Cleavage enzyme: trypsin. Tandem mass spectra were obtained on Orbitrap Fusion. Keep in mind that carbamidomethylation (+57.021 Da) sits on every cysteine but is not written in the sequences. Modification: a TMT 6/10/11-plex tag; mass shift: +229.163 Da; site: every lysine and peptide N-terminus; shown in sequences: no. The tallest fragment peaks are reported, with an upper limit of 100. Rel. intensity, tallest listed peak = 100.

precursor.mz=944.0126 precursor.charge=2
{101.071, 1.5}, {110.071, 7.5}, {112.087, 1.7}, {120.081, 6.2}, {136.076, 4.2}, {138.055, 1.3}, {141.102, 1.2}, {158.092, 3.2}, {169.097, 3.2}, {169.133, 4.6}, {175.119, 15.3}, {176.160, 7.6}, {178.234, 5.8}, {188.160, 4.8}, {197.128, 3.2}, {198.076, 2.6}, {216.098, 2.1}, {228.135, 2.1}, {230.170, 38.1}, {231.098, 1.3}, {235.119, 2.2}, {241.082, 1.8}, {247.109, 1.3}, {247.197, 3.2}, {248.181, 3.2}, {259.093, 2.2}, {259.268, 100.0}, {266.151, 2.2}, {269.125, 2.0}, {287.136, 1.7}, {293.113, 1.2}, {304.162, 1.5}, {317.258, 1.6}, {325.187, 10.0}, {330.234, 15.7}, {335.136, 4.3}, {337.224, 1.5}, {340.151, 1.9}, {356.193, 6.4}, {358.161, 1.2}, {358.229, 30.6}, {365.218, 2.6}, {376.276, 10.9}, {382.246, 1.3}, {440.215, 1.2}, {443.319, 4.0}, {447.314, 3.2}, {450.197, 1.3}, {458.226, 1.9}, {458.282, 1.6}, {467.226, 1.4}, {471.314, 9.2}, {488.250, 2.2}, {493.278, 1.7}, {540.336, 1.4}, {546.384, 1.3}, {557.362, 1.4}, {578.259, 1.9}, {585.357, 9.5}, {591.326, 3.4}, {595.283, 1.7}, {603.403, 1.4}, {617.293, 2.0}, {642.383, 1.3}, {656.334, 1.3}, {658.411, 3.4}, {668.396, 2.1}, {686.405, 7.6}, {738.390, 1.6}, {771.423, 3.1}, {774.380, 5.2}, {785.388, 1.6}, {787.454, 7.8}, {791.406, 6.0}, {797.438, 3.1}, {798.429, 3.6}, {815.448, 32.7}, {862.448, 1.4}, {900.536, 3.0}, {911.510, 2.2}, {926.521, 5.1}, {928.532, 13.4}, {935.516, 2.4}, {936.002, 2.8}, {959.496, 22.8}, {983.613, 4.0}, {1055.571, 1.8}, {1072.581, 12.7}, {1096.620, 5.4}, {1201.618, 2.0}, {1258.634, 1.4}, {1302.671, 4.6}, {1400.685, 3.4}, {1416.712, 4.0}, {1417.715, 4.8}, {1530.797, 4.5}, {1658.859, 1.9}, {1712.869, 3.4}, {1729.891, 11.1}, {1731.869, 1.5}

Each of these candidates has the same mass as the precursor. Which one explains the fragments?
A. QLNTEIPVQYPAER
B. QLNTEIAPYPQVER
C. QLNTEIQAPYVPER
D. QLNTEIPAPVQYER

D; QLNTEIPAPVQYER. Matching the b and y ions to the spectrum gives 14 for A, 15 for B, 13 for C and 18 for D.

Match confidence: very strong, 99%
Peak assignments:
| m/z | ion |
|---|---|
| 230.170 | tag ion |
| 815.448 | b5 |
| 358.229 | b1 |
| 959.496 | y8 |
| 330.234 | a1 |
| 175.119 | y1 |
| 928.532 | b6 |
| 1072.581 | y9 |
| 325.187 | int PVQ |
| 585.357 | b3 |
| 471.314 | b2 |
| 787.454 | a5 |
| 686.405 | b4 |
| 791.406 | y6 |
| 1096.620 | b8 |
| 774.380 | y6-NH3 |
| 1417.715 | y12 M+1 |
| 169.133 | int PV-CO |
| 1302.671 | y11 |
| 136.076 | imm. Y |
| 1416.712 | y12 |
| 443.319 | a2 |
| 658.411 | a4 |
| 158.092 | y1-NH3 |
| 197.128 | int PV |
| 169.097 | int PA |
| 797.438 | b5-H2O |
| 900.536 | a6 |
| 365.218 | int PAPV |
| 488.250 | int PVQY |
| 266.151 | int PAP |
| 911.510 | b6-NH3 |
| 228.135 | int LN |
| 668.396 | b4-H2O |
| 216.098 | int NT |
| 1201.618 | y10 |
| 617.293 | int PVQYE |
| 458.226 | int LNTE |
| 578.259 | y4-NH3 |
| 595.283 | y4 |
| 493.278 | int PAPVQ |
| 112.087 | imm. R-NH3 |
| 287.136 | y2-NH3 |
| 304.162 | y2 |
| 101.071 | imm. Q |
| 557.362 | a3 |
| 467.226 | y3 |
| 862.448 | y7 |
| 450.197 | y3-NH3 |
| 231.098 | int TE |
| 293.113 | int YE |
| 141.102 | int PA-CO |